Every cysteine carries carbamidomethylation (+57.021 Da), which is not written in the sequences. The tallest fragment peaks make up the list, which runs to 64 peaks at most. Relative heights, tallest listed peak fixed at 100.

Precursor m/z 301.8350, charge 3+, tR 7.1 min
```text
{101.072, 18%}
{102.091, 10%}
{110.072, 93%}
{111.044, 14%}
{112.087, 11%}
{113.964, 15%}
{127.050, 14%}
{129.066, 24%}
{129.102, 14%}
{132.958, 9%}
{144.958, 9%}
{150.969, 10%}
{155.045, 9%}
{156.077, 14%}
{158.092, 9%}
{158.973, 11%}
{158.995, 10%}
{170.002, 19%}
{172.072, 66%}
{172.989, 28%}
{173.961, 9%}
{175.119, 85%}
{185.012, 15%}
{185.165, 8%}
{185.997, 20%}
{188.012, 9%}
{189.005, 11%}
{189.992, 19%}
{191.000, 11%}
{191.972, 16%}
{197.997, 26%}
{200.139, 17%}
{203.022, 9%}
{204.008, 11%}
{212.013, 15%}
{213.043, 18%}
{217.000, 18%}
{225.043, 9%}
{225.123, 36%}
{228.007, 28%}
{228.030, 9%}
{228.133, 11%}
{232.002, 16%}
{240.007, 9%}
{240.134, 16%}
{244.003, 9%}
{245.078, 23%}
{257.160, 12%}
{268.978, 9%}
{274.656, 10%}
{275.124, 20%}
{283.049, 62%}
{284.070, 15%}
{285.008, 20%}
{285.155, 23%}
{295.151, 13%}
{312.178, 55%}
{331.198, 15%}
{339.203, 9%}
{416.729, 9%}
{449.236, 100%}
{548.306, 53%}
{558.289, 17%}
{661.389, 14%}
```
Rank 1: AGNLVHHR (confidence 0.99)
PTMs: none | Chemical formula: C38H62N16O10 | Share of listed intensity explained: 42% | Bonds covered: 7 of 7 | Precursor neutral mass: 902.483 Da | Residues whose order the peaks leave open: none
Fragment ions:
- 175.12: y1
- 312.18: y2
- 449.24: y3
- 225.12: y3(2+)
- 548.31: y4
- 274.66: y4(2+)
- 661.39: y5
- 331.20: y5(2+)
- 416.73: y7(2+)
- 129.07: b2
- 158.09: y1-NH3
- 295.15: y2-NH3
- 101.07: a2
- 285.16: internal GNL
- 110.07: Imm-H
- 112.09: Imm-R-NH3

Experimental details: The sample was taken from Arabidopsis thaliana. For digestion, trypsin was used. Tandem mass spectra were obtained on Q Exactive HF-X by means of HCD fragmentation.